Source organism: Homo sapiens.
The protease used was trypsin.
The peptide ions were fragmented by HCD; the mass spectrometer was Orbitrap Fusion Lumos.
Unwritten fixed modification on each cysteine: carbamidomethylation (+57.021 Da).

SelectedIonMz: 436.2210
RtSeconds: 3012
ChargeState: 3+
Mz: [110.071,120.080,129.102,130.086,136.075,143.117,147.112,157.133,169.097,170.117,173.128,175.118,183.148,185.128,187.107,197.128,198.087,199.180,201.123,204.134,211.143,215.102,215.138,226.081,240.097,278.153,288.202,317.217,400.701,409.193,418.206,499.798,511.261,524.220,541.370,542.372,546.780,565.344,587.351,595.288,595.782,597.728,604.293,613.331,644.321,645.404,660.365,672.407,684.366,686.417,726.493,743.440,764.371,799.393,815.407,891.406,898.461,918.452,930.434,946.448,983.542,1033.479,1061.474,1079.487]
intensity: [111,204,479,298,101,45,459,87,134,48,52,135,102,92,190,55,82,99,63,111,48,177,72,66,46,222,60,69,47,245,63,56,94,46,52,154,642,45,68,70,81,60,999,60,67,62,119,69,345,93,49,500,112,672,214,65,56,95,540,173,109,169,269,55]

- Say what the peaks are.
  y1 (147.112); y2 (278.153); y3 (409.193); y4 (524.220); y8++ (511.261); y9++ (546.780); y10++ (604.293); b2 (215.102); b8 (898.461); y1-H2O (129.102); y1-NH3 (130.086); y7-NH3 (891.406); y10-H2O++ (595.288); y10-NH3++ (595.782); a2 (187.107)

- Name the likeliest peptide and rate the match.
  VDALRVEDMMK - secure